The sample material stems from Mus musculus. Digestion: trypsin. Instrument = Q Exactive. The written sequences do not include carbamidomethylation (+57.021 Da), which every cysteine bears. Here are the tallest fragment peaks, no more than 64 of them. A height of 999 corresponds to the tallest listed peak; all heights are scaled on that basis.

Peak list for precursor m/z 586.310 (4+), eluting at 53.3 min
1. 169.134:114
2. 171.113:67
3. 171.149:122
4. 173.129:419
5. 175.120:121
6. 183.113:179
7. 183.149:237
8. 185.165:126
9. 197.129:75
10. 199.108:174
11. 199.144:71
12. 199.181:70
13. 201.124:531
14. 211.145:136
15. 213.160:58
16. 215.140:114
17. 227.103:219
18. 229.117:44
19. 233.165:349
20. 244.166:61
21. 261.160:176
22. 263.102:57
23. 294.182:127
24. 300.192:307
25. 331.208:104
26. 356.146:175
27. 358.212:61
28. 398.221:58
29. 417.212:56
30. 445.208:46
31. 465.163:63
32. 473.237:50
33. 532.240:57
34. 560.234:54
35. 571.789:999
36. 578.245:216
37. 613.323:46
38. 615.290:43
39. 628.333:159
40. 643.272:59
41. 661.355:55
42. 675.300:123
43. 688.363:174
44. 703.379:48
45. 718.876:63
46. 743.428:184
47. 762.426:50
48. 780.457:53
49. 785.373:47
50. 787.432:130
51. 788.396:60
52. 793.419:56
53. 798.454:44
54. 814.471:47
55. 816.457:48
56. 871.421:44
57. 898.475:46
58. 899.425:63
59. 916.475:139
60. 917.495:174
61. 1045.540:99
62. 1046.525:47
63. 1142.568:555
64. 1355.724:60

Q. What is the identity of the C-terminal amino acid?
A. Lysine [K].

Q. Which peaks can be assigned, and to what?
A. 171.149 [internal VV-CO] | 173.129 [internal TV-CO] | 183.113 [internal TV-H2O] | 183.149 [internal PI-CO] | 185.165 [internal VL-CO] | 197.129 [internal IT-H2O] | 199.108 [internal PE-CO] | 199.144 [internal VV] | 201.124 [internal TV] | 211.145 [internal PI] | 213.160 [internal VL] | 215.140 [internal IT] | 227.103 [internal PE] | 229.117 [internal EV] | 233.165 [a2] | 244.166 [y2] | 261.160 [b2] | 263.102 [internal FD] | 300.192 [internal TVV] | 356.146 [internal PEE] | 358.212 [y3] | 445.208 [b4-H2O] | 465.163 [internal FDSD] | 473.237 [y4] | 560.234 [b5-H2O] | 571.789 [y10++] | 578.245 [b5] | 628.333 [y11++] | 675.300 [b6] | 688.363 [y6] | 787.432 [y7] | 871.421 [b8-H2O] | 916.475 [y8] | 1142.568 [y10]

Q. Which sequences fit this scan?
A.
  LFDSDPITVVLPEEVSKDNPK	99%

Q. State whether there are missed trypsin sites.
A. Missed after K17; count 1.

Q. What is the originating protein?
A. Clusterin (Clu, Q06890), residues 408 to 428.

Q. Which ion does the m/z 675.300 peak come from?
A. Peak at m/z 675.300, assigned b6: the first 6 residues (LFDSDP), charge 1+.

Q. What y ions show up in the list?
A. y2, y3, y4, y6, y7, y8, y10 and y11.